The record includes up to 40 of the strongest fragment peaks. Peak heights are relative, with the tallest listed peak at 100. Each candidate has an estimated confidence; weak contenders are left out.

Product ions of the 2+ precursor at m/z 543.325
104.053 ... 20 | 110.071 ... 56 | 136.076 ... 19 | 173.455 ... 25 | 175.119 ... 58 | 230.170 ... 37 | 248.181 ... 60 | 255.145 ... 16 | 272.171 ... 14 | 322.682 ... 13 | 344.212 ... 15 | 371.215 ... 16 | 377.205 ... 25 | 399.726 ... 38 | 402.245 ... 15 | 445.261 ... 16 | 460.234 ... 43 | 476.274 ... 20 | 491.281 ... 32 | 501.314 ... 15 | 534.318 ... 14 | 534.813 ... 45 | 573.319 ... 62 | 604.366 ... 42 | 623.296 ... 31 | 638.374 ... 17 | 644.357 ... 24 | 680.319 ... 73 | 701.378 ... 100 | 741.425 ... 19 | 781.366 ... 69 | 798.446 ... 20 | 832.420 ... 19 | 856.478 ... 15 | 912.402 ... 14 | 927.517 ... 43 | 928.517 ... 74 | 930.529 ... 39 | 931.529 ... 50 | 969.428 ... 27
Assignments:
mz,ion
175.119,y1 +R
344.212,b1 +[TMT6plex]-N
491.281,b2 +F
604.366,b3 +I
741.425,b4 +H
371.215,b4++
798.446,b5 +G
399.726,b5++
534.318,precursor-H2O++
534.813,precursor-NH3++
110.071,imm. H
230.170,tag ion
Best match: [TMT6plex]-NFIHGLR
Estimated confidence: 98%
Runners-up: none close
PTMs: a TMT 6/10/11-plex tag on the N-terminus | Molecular formula: C47[13C]4H81N14[15N]O11 | Bond coverage: 6 of 6 | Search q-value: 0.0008 | Taxon: Homo sapiens | Order not shown by the fragments: none

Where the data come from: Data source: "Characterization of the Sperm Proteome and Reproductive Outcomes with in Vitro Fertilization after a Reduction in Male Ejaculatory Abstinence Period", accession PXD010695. Taxonomy: Homo sapiens. Recorded for this sample: material: sperm from semen; clinical group: normal. Digest: trypsin. MS/MS on Orbitrap Fusion, fragmentation by HCD.